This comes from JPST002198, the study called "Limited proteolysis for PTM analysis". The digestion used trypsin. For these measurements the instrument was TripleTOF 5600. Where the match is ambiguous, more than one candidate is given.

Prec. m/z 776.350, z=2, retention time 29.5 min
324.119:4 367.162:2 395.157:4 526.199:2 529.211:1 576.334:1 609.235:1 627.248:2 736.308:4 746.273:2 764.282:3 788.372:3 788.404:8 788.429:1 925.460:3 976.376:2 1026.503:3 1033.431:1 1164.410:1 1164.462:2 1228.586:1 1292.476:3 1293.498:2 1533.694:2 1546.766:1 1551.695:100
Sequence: [Gln->pyro-Glu]-QPDAMTHPDGMQIK, 0.99
PTMs: cyclisation to pyroglutamate on the N-terminus
Monoisotopic mass: 1550.6857 Da
Share of listed intensity explained: 85%
Cleavages seen: 7 of 13
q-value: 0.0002
Source protein: cAMP-activated global transcriptional regulator CRP (crp, P0ACK0)
Measured neutral mass: 1550.685 Da
Residues the ladder does not order: Q1-D3, P8-D9, G10-M11, Q12-K14
Marked peaks: 1551.70: parent, 788.40: y7, 395.16: b4, 324.12: b3, 1026.50: y9, 925.46: y8, 627.25: b6, 976.38: b9, 526.20: b5, 367.16: a4, 1164.46: b11, 609.24: b6-H2O, 529.21: internal-PDGMQ, 1228.59: y11